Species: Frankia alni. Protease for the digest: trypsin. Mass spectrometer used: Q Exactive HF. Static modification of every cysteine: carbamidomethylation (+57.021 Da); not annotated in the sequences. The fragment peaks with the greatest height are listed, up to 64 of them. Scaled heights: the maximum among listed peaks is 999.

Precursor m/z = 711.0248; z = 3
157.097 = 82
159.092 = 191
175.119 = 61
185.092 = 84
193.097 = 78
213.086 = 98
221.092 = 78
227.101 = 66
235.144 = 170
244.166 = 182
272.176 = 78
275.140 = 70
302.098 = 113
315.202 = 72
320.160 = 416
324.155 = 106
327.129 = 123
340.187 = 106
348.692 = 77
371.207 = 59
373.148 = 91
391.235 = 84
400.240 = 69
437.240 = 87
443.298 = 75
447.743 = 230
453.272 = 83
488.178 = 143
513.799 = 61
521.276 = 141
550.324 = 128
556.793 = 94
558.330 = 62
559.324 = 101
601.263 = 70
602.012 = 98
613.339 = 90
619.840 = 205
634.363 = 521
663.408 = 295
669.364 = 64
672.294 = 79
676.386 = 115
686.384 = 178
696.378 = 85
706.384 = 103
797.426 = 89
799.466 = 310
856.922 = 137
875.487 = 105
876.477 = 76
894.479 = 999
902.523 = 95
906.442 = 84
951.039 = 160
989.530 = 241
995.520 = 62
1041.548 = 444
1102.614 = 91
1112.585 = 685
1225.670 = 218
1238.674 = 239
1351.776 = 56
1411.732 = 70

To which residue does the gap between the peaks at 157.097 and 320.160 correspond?
Taking the difference yields 163.063, in agreement with tyrosine (Y), residue mass 163.063.

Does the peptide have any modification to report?
No, none to report.

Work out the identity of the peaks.
y8 at 894.479, y10 at 1112.585, y9 at 1041.548, b3 at 320.160, y8^2+ at 447.743, y11 at 1225.670, immonium W at 159.092, int DGEW at 488.178, y9^2+ at 521.276, y15^2+ at 856.922, int DGE at 302.098, y5 at 559.324, y10^2+ at 556.793, int GEW at 373.148, y11^2+ at 613.339, y7 at 797.426, y6 at 696.378, b2 at 157.097, int GY-28 at 193.097, int GY at 221.092, y6^2+ at 348.692, y1 at 175.119, int WIA at 371.207

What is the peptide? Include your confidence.
  VGYVDGEWIAFPTHAELAR	almost certain

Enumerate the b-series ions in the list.
b2 and b3.

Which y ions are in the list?
y1, y5, y6, y7, y8, y9, y10, y11 and y15.